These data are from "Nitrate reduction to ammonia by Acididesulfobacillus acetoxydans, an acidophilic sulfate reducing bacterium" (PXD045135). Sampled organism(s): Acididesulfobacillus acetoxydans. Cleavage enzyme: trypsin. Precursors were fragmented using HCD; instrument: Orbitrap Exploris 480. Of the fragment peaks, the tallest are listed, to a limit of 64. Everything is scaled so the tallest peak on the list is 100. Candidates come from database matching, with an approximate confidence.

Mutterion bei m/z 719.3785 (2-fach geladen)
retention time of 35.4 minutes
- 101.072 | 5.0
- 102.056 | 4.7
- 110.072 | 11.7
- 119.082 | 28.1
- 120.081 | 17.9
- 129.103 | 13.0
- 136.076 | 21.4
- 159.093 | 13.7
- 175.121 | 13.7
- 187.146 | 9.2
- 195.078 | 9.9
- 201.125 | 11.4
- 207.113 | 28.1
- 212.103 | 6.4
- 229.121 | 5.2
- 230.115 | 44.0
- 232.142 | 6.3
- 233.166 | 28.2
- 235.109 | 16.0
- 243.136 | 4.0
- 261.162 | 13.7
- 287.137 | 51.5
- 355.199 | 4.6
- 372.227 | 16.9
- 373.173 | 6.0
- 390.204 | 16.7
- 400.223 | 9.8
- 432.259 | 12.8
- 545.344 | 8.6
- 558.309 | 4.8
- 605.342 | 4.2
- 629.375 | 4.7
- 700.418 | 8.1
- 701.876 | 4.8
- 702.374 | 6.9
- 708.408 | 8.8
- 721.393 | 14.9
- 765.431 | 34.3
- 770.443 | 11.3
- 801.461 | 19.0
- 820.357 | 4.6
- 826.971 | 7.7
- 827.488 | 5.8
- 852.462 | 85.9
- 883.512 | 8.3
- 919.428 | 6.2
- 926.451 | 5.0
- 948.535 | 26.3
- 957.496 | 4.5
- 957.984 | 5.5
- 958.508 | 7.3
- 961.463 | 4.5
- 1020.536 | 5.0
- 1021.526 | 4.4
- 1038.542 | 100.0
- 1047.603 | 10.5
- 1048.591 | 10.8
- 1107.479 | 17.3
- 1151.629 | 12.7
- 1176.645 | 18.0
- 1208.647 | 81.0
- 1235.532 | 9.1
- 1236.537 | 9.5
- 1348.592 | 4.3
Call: TQGLWSGYLSLGR
Confidence in the match: near certain, 99%
Calculated monoisotopic mass: 1436.7412 Da | Explained intensity: 55% | Bonds covered: 10 of 12 | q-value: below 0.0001 | From protein: Homeodomain-like (DEACI_4029, A0A8S0XD72) | Location: 113-125 | Taxon: Acididesulfobacillus acetoxydans | Observed mass: 1436.742 Da
Annotated peaks:
| m/z | ion |
|---|---|
| 1038.54 | y9 |
| 852.46 | y8 |
| 1208.65 | y11 |
| 287.14 | b3 |
| 230.12 | b2 |
| 765.43 | y7 |
| 136.08 | immonium Y |
| 372.23 | a4 |
| 159.09 | immonium W |
| 175.12 | y1 |
| 432.26 | y4 |
| 1151.63 | y10 |
| 201.13 | LS internal |
| 400.22 | b4 |
| 708.41 | y6 |
| 545.34 | y5 |
| 212.10 | b2-H2O |
| 232.14 | y2 |
| 101.07 | immonium Q |
| 1020.54 | y9-H2O |
| 1021.53 | y9-NH3 |
Another precursor seems to contribute: FIEVFTANQVLR (2+, m/z 718.90): b2 261.16, b3 390.20, y5 629.38, y6 700.42, y7 801.46, y8 948.54, y9 1047.60, y10 1176.65